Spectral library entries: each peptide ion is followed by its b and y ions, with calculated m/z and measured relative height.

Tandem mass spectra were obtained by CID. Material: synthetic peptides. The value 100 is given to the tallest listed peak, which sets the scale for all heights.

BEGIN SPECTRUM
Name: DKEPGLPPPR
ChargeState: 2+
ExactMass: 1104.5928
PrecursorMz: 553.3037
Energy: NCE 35
#Mass,abundance [%],Annotation
733.436,100,y7
466.277,48,y4
373.172,37,b3
495.790,19,y9^2
640.330,19,b6
862.478,15,y8
244.129,10,b2
367.221,3,y7^2
369.224,2,y3
579.361,2,y5
636.383,2,y6
431.743,1,y8^2
737.383,1,b7
END SPECTRUM

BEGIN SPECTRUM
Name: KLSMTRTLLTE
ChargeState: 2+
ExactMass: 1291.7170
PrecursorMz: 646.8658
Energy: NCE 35
#Mass,abundance [%],Annotation
573.339,100,b10^2
1051.545,97,y9
522.815,60,b9^2
1164.629,55,y10
1044.623,35,b9
931.539,23,b8
833.473,19,y7
249.108,16,y2
964.513,14,y8
466.273,12,b8^2
582.818,11,y10^2
242.186,7,b2
526.276,7,y9^2
717.408,7,b6
732.425,7,y6
362.192,5,y3
460.259,5,b4
561.307,5,b5
818.455,5,b7
1145.671,5,b10
482.760,4,y8^2
576.324,3,y5
329.218,2,b3
475.276,2,y4
END SPECTRUM

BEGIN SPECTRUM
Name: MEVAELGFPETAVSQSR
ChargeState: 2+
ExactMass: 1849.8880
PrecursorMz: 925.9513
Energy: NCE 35
#Mass,abundance [%],Annotation
974.490,100,y9
1178.580,50,y11
877.437,46,y8
1291.664,27,y12
1121.559,24,y10
477.242,13,y4
673.323,13,b6
1374.661,13,b13
730.344,10,b7
560.238,7,b5
795.910,7,y15^2
746.376,6,y14^2
576.310,4,y5
647.347,4,y6
1420.707,4,y13
1204.555,3,b11
561.283,2,y10^2
748.395,2,y7
860.431,2,y16^2
1103.508,2,b10
1461.693,2,b14
1491.744,2,y14
360.159,1,b3
431.196,1,b4
1275.593,1,b12
1589.752,1,b15
END SPECTRUM

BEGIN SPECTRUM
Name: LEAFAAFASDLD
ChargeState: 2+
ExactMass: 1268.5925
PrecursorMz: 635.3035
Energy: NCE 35
#Mass,abundance [%],Annotation
603.314,100,b6
520.225,89,y5
667.293,86,y6
750.382,64,b7
821.419,29,b8
738.330,21,y7
532.277,18,b5
449.188,14,y4
809.368,14,y8
243.134,11,b2
1023.478,11,b10
461.239,7,b4
908.451,7,b9
956.436,7,y9
1136.562,7,b11
247.129,4,y2
314.171,4,b3
362.156,4,y3
1027.473,4,y10
1156.516,4,y11
END SPECTRUM

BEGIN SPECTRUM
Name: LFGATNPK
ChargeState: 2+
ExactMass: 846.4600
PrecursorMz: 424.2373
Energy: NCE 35
#Mass,abundance [%],Annotation
587.315,100,y6
261.160,34,b2
734.383,6,y7
459.256,5,y4
367.695,3,y7^2
389.218,3,b4
530.293,3,y5
318.181,2,b3
358.208,1,y3
END SPECTRUM